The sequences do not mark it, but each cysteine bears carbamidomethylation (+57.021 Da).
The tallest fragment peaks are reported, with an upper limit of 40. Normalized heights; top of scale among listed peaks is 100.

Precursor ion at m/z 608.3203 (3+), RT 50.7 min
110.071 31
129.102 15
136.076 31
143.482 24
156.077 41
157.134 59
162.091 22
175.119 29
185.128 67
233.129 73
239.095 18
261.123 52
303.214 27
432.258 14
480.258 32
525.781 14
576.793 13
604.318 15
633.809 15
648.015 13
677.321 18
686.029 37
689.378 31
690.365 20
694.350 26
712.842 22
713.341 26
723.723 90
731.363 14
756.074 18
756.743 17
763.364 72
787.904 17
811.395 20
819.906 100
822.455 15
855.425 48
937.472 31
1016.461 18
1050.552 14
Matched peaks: 156.08 = y1 +H | 480.26 = y4 +PNI | 1016.46 = y8 | 633.81 = y10++ +HI | 677.32 = y11++ +S | 712.84 = y12++ +A | 763.36 = y13++ +T | 819.91 = y14++ +L | 855.43 = y15++ +A | 185.13 = b2 +LA | 731.36 = y13-CH4SO++ | 787.90 = y14-CH4SO++ | 811.40 = y14-NH3++ | 157.13 = a2 | 110.07 = imm. H | 713.34 = y12++ iso1
Match: LALTASHINQM[+15.9949]FPNIH - good
Mods: oxidation on M11
Calculated mass: 1821.9196 Da
Intensity explained: 48%
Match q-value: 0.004
Protein match: Condensin complex subunit dpy-26 (dpy-26, G5EGE9)
Position in protein: 959-974
Observed mass: 1821.939 Da
Termini: one end was not made by the enzyme

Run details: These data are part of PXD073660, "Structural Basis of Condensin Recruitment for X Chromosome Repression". The sample derives from Caenorhabditis elegans. Experimental condition: treatment: BS3 cross-linking; dose: 0.5 mM BS3; extract: in-gel trypsin digest of cross-linked bands. The digestion used trypsin. The mass spectrometer was Orbitrap Ascend.